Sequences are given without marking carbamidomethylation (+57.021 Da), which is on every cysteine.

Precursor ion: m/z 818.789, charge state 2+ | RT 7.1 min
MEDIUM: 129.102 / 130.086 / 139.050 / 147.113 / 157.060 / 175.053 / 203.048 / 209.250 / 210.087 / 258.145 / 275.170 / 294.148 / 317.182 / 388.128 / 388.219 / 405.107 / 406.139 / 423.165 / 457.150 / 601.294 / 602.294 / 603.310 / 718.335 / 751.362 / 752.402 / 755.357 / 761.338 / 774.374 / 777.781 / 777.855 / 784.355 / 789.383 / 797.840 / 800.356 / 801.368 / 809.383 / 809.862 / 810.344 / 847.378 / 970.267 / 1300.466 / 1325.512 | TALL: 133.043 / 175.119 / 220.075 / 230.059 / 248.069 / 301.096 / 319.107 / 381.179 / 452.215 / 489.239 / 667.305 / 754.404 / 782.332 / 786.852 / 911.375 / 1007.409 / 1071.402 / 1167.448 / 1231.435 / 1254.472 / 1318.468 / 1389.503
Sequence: CSASCCEDSQASM[+15.9949]K - 99%
Mods: oxidation on M13 | Explained intensity: 71% | Bonds covered: 11 of 13 | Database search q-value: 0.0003 | Order taken from the database: C1-S2, S9-Q10
Annotated peaks:
  301.096 b3-H2O
  319.107 b3
  248.069 b2
  1318.468 y11
  1254.472 y11-CH4SO
  1071.402 y9
  1231.435 y10
  381.179 y3
  133.043 a1
  1007.409 y9-CH4SO
  220.075 a2
  452.215 y4
  782.332 y7
  230.059 b2-H2O
  911.375 y8
  667.305 y6
  1389.503 y12
  294.148 y2
  129.102 y1-H2O
  388.128 b4-H2O
  1325.512 y12-CH4SO
  147.113 y1
  406.139 b4
  317.182 y3-CH4SO
  603.310 y6-CH4SO
  718.335 y7-CH4SO
  388.219 y4-CH4SO
  847.378 y8-CH4SO
  1300.466 y11-H2O
  970.267 b8
  405.107 internal CED
  130.086 y1-NH3

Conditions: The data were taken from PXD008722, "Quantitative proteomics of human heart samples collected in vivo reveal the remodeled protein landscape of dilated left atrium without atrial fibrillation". Origin (species): Homo sapiens. Proteins were digested with trypsin. Tandem mass spectra were obtained on Q Exactive by means of HCD fragmentation.